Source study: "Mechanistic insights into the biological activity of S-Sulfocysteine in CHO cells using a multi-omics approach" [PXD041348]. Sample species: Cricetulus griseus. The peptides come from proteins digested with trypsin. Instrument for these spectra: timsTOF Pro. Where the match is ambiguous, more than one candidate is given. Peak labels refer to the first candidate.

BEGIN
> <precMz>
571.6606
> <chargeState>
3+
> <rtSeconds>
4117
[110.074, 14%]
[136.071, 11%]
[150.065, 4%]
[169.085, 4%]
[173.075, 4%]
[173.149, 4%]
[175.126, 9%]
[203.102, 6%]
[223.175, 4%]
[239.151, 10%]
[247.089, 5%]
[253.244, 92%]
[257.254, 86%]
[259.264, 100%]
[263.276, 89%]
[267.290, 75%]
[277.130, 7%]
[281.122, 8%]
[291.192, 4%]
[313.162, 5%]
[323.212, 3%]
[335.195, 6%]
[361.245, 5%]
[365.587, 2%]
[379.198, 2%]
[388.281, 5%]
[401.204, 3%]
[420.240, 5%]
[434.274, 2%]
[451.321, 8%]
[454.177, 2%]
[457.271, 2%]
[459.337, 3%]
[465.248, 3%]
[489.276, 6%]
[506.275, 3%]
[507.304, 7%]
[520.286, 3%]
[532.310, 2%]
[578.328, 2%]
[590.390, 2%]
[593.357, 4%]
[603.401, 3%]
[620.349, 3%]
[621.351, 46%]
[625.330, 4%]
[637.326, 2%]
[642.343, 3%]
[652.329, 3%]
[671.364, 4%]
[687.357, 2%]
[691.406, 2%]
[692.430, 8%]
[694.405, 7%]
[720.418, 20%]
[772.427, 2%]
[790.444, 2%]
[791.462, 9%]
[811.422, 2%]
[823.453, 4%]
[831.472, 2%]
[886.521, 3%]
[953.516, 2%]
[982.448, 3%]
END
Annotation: y(1) at 451.321; b(2) at 507.304; a(3) at 593.357; b(3) at 621.351; a(4) at 692.430; y(3) at 694.405; b(4) at 720.418; b(5) at 791.462; y(4) at 823.453
Proposed peptides: {"(tmtpro)-TTNVAVEENK(tmtpro)": "90%"}
Chemical formula: C61[13C]14H127N15[15N]4O25
Calculated monoisotopic mass: 1711.9602 Da
Error: -0.1 ppm
Matched intensity: 15%
Protein: High-mobility group nucleosome binding domain 5 (Hmgn5, G3I1P6)
Residues the ladder does not order: T1-T2, E8-N9